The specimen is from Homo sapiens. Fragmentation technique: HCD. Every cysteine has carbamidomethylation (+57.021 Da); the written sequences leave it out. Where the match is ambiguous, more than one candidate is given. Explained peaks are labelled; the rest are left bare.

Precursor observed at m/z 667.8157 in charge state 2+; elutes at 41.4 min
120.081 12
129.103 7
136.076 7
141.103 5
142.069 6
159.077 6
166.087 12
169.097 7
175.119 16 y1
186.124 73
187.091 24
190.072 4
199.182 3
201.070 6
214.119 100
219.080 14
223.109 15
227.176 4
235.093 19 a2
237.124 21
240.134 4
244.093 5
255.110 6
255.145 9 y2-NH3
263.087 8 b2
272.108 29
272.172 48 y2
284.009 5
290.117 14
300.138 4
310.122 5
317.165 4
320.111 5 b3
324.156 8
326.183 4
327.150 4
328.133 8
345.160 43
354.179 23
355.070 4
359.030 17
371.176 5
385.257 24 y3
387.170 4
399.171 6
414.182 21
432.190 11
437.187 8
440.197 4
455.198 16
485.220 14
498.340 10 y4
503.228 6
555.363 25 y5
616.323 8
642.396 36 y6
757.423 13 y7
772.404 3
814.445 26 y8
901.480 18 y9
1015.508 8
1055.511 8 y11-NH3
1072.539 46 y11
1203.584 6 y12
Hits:
1. MMGNSGDSGLIPR	confident, 99%
Modifications: none; Chemical formula: C53H91N17O19S2; Calculated mass: 1333.6119 Da; Precursor mass error: +3.7 ppm; Share of listed intensity explained: 34%; Protein's organism: Homo sapiens; Measured neutral mass: 1333.617 Da; Residues the ladder does not order: none